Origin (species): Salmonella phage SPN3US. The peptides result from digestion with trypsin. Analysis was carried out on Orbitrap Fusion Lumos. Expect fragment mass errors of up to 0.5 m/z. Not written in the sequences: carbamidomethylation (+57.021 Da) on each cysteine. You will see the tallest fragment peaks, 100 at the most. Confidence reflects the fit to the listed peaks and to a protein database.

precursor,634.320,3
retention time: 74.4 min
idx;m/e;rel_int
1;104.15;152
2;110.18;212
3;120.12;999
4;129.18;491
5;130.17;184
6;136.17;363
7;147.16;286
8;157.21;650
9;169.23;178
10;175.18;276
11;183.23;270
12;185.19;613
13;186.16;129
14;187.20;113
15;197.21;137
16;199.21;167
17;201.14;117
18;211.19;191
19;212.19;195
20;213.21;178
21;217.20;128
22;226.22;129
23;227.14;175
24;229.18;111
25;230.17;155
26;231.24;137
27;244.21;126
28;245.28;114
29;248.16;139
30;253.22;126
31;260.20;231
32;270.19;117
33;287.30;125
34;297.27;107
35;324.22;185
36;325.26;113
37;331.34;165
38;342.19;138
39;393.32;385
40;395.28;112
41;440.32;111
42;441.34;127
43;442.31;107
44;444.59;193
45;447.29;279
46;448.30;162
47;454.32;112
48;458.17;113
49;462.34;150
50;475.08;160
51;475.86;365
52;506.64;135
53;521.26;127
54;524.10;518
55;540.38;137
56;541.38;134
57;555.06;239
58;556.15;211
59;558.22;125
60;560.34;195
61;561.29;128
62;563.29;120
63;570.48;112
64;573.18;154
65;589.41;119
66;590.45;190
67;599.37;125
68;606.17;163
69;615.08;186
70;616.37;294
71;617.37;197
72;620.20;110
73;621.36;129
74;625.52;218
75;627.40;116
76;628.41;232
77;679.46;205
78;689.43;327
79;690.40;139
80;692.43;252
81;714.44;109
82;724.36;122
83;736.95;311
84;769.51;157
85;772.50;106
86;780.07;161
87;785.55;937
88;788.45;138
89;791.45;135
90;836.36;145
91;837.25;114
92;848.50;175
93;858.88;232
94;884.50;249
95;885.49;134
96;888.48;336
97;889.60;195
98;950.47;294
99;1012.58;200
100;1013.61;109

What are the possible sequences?
ALFPDETDSHVVQMALK - high, 99%

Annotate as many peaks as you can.
104.15 = imm M, 110.18 = imm H, 120.12 = imm F, 129.18 = y1-18, 147.16 = y1, 157.21 = a2, 185.19 = b2, 260.20 = y2, 331.34 = y3, 462.34 = y4, 524.10 = y14(3+), 590.45 = y5, 615.08 = y11(2+), 679.46 = y12(2+), 689.43 = y6, 690.40 = y6 iso1, 736.95 = y13(2+), 785.55 = y14(2+), 788.45 = y7, 858.88 = y15(2+), 1012.58 = y9, 1013.61 = y9 iso1

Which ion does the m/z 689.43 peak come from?
m/z 689.43, ion y6, the last 6 residues (VQMALK), charge 1+.

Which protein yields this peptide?
Uncharacterized protein (SPN3US_0231, G5DEX4), residues 33 to 49.

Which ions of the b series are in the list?
b2.